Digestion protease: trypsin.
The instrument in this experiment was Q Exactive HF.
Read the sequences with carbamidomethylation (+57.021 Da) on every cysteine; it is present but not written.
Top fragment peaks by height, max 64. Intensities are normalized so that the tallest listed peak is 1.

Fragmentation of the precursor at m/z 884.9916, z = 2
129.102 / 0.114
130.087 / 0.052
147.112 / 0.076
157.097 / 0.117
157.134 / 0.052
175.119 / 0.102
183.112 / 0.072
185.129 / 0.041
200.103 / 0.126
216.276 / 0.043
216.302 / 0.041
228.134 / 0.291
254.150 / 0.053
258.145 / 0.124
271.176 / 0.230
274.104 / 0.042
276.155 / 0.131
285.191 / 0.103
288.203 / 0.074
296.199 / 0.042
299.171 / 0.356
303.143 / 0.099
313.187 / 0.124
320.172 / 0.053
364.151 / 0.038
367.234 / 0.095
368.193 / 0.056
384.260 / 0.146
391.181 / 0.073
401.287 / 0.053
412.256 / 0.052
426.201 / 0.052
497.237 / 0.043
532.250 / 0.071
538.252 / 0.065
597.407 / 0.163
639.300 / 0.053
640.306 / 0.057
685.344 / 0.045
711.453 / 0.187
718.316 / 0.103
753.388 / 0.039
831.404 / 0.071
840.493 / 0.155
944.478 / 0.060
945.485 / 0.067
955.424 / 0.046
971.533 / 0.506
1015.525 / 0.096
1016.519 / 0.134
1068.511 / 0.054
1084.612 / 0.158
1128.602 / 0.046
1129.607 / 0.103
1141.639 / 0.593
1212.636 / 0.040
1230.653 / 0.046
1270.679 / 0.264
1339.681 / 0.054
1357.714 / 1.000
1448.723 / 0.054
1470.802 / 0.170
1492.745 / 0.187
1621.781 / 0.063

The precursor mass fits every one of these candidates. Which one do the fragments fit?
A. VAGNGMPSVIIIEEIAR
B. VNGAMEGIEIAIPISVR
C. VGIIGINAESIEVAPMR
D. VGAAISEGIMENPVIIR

It's D: VGAAISEGIMENPVIIR. The counts of b and y ions that match are 2 for A, 1 for B, 2 for C and 17 for D.

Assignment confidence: fairly high
What each peak is: 175.12 -> y1, 288.20 -> y2, 401.29 -> y3, 597.41 -> y5, 711.45 -> y6, 840.49 -> y7, 971.53 -> y8, 1084.61 -> y9, 1141.64 -> y10, 1270.68 -> y11, 1357.71 -> y12, 1470.80 -> y13, 157.10 -> b2, 228.13 -> b3, 299.17 -> b4, 412.26 -> b5, 685.34 -> b8, 271.18 -> y2-NH3, 384.26 -> y3-NH3, 129.10 -> a2, 157.13 -> int. AI-CO, 185.13 -> int. AI, 200.10 -> int. GAA, 274.10 -> int. SEG, 313.19 -> int. GAAI
Likely co-fragmented peptide: YRPDADILALTFDEK (2+, m/z 883.95): 147.11 -> y1, 276.16 -> y2, 320.17 -> b2, 391.18 -> y3, 532.25 -> b4, 538.25 -> y4, 639.30 -> y5, 718.32 -> b6, 831.40 -> b7, 944.48 -> b8, 1015.53 -> b9, 1128.60 -> b10